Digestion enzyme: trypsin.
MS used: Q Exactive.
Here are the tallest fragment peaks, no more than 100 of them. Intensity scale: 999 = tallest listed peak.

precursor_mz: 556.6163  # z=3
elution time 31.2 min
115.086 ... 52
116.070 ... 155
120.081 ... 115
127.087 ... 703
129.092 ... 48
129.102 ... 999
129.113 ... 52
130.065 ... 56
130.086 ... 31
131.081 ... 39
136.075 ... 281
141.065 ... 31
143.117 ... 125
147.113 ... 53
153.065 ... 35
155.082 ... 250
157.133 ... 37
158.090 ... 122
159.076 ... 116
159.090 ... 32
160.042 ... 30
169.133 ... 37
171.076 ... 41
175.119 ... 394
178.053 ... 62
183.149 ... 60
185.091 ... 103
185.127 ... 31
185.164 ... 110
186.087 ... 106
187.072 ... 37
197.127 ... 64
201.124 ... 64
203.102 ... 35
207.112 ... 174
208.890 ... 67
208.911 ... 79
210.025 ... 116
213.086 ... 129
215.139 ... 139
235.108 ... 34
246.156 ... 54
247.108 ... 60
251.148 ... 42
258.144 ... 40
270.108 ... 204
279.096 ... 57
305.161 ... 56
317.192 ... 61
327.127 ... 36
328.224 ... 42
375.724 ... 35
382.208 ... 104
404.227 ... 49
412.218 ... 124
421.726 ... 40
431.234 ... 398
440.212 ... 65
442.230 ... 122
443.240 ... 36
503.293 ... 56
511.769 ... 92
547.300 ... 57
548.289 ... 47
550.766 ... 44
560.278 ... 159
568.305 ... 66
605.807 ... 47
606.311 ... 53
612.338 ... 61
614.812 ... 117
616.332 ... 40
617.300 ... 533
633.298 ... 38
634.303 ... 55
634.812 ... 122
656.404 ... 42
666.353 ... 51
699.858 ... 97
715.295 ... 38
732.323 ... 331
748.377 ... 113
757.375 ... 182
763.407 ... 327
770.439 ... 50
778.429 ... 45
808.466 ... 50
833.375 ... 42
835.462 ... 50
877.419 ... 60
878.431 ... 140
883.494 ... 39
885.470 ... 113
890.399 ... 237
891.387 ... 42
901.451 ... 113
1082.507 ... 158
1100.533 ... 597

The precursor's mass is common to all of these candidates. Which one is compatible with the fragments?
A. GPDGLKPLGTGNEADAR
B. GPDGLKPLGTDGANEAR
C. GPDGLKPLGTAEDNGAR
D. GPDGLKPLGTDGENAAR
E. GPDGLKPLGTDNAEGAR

(D)

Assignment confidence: 99%
Ion assignments:
y1	175.12
y2	246.16
y3	317.19
y4	431.23
y5	560.28
y6	617.30
y7	732.32
y8	833.38
y9	890.40
y11	1100.53
y11 2+	550.77
y12 2+	614.81
y14 2+	699.86
y15 2+	757.38
b2	155.08
b3	270.11
b4	327.13
b5	440.21
b6	568.31
b9	835.46
y1-NH3	158.09
y7-NH3	715.30
y11-H2O	1082.51
y12-H2O 2+	605.81
y12-NH3 2+	606.31
y15-H2O 2+	748.38
a2	127.09
a5	412.22
int. GT-CO	131.08
int. GT-H2O	141.07
int. GT	159.08
int. PD-CO	185.09
int. NA	186.09
int. GE	187.07
int. PD	213.09
imm(R)	129.11